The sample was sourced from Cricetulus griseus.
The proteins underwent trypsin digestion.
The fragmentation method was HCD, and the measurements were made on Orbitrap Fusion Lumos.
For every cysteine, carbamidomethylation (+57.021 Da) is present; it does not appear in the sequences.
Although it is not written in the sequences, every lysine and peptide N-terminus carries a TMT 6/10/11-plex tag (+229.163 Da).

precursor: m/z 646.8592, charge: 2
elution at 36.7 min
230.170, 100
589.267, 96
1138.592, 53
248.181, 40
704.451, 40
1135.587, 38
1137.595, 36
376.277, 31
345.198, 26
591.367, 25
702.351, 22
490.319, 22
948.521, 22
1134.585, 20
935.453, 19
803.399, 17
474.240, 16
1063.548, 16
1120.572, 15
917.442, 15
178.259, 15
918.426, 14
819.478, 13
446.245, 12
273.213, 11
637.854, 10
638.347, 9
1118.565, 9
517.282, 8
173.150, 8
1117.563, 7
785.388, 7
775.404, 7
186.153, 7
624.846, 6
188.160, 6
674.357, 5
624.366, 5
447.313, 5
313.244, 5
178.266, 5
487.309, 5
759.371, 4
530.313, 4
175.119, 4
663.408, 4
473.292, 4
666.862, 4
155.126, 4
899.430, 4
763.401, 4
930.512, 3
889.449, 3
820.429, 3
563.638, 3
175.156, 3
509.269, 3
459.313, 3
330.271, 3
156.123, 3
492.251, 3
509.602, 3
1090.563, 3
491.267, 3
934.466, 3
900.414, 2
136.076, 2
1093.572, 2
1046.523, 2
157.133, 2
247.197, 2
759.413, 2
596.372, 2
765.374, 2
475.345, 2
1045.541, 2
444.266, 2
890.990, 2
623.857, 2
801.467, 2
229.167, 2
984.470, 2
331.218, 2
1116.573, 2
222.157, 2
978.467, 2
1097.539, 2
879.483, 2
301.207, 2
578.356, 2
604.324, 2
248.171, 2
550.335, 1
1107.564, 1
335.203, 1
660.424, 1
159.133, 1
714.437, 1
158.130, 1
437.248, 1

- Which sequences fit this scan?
  * DEDLTNK - 99%

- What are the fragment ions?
  230.170 cleaved tag, 345.198 b1, 376.277 y1, 446.245 a2, 473.292 y2-NH3, 474.240 b2, 490.319 y2, 589.267 b3, 591.367 y3, 637.854 parent-H2O++, 638.347 parent-NH3++, 674.357 a4, 702.351 b4, 704.451 y4, 775.404 a5, 785.388 b5-H2O, 801.467 y5-H2O, 803.399 b5, 819.478 y5, 889.449 a6, 899.430 b6-H2O, 900.414 b6-NH3, 917.442 b6, 930.512 y6-H2O, 948.521 y6